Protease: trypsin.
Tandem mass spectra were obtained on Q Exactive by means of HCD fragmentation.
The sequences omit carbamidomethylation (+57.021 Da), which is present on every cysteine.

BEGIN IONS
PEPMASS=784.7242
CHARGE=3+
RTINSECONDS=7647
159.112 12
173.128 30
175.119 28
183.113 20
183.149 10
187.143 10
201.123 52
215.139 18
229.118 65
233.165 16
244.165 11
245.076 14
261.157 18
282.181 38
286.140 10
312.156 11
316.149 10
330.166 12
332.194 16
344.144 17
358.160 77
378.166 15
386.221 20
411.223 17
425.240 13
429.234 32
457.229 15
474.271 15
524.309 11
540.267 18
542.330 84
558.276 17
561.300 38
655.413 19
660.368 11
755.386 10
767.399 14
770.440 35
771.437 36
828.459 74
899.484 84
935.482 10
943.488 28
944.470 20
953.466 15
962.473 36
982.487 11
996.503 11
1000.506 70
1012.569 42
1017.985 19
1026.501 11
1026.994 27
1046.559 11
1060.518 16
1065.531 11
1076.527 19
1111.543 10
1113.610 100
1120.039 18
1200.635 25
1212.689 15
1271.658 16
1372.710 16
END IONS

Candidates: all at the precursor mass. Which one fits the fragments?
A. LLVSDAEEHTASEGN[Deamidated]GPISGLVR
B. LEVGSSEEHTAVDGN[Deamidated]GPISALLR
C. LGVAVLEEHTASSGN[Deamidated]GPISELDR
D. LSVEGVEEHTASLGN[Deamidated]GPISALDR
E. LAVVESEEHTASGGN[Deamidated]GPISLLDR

Final answer: D, LSVEGVEEHTASLGN[Deamidated]GPISALDR. Matching b and y ions: 2 for A, 3 for B, 2 for C, 17 for D and 2 for E.

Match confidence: 99%
Assigned peaks: y1 at 175.119, y4 at 474.271, y5 at 561.300, y7 at 771.437, y7^2 at 386.221, y8 at 828.459, y9 at 943.488, y10 at 1000.506, y13 at 1271.658, y14 at 1372.710, y15^2 at 755.386, y19^2 at 962.473, y20^2 at 1026.994, y21^2 at 1076.527, y22^2 at 1120.039, b2 at 201.123, b4 at 429.234, y10-18 at 982.487, y19-18^2 at 953.466, y20-18^2 at 1017.985, y22-17^2 at 1111.543, b2-18 at 183.113, b3-18 at 282.181, b4-18 at 411.223, a2 at 173.128, internal-VE at 229.118, internal-VEG at 286.140, internal-SVE at 316.149, internal-VEE at 358.160